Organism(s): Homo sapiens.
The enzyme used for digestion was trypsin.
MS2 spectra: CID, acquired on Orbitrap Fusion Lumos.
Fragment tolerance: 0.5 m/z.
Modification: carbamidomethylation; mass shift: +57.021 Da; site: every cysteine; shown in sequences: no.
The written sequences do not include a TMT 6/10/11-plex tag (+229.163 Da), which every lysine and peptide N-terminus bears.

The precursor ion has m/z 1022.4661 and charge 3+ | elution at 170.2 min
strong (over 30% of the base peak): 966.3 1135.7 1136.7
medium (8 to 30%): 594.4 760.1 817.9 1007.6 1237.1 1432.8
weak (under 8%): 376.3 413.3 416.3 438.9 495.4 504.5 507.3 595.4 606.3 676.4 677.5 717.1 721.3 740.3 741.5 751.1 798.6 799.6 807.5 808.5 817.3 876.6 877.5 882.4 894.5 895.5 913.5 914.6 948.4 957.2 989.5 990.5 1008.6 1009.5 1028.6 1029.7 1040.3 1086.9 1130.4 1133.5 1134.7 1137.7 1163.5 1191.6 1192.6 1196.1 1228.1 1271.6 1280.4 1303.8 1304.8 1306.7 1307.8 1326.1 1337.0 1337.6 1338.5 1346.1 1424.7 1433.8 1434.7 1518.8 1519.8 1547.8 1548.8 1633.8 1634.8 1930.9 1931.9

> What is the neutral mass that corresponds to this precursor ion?
Using (m/z − 1.00728) × 3, the mass is 3064.376 Da.

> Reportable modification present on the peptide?
No, there is none to report.

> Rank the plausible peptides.
GEPYMSIQPAEDPDDYDDGFSMK
ID confidence: 99%
Other candidates: -

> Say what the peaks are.
376.3  y1
416.3  b2
495.4  b3-H2O
507.3  y2
594.4  y3
595.4  y3 iso1
676.4  b4
677.5  b4 iso1
717.1  b11++
741.5  y4
760.1  y11++
798.6  y5
799.6  y5 iso1
807.5  b5
817.3  y12++
876.6  b6-H2O
877.5  b6-H2O iso1
894.5  b6
895.5  b6 iso1
913.5  y6
914.6  y6 iso1
966.3  y15++
1007.6  b7
1008.6  b7 iso1
1134.7  b18++
1135.7  b8
1136.7  b8 iso1
1191.6  y8
1192.6  y8 iso1
1303.8  b10
1306.7  y9
1432.8  b11
1433.8  b11 iso1
1518.8  y11
1547.8  b12
1548.8  b12 iso1
1633.8  y12
1634.8  y12 iso1
1930.9  y15
1931.9  y15 iso1

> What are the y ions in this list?
y1, y2, y3, y4, y5, y6, y8, y9, y11, y12 and y15.

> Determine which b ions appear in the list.
b2, b4, b5, b6, b7, b8, b10, b11, b12 and b18.

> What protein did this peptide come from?
SWI/SNF-related matrix-associated actin-dependent regulator of chromatin subfamily E member 1 (SMARCE1, Q969G3), residues 167 to 189.

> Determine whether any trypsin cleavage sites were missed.
Count: 0.